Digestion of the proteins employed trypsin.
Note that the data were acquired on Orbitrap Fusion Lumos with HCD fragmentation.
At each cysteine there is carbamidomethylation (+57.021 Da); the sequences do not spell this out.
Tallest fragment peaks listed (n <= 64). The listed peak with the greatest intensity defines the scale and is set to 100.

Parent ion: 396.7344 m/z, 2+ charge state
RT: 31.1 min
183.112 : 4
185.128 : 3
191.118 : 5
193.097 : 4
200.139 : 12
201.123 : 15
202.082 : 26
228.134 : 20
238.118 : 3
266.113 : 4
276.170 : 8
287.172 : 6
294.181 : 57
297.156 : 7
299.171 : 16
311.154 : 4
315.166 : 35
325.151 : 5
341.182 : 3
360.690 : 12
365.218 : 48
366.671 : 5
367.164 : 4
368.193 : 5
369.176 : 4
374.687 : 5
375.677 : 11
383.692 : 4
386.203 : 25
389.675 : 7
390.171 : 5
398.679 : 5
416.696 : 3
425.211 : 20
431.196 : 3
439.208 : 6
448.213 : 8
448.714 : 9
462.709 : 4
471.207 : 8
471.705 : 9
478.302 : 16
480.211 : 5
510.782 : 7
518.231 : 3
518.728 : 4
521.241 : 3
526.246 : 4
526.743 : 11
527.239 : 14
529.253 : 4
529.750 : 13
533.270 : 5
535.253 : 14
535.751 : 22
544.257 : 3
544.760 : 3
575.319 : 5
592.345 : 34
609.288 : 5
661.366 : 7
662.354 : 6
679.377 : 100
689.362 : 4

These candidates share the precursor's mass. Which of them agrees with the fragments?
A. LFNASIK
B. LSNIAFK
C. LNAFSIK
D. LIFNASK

B (LSNIAFK). Count of matched b and y ions: 2 for A, 7 for B, 4 for C and 1 for D.

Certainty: 98%
What each peak is:
ion	m/z
b2-H2O+	183.112
int. IA	185.128
int. NI-CO	200.139
b2+	201.123
int. SN	202.082
int. NI	228.134
y2-H2O+	276.170
a3+	287.172
y2+	294.181
b3-H2O+	297.156
int. NIA	299.171
b3+	315.166
y3+	365.218
int. SNIA	386.203
y4+	478.302
y5-NH3+	575.319
y5+	592.345
y6-H2O+	661.366
y6-NH3+	662.354
y6+	679.377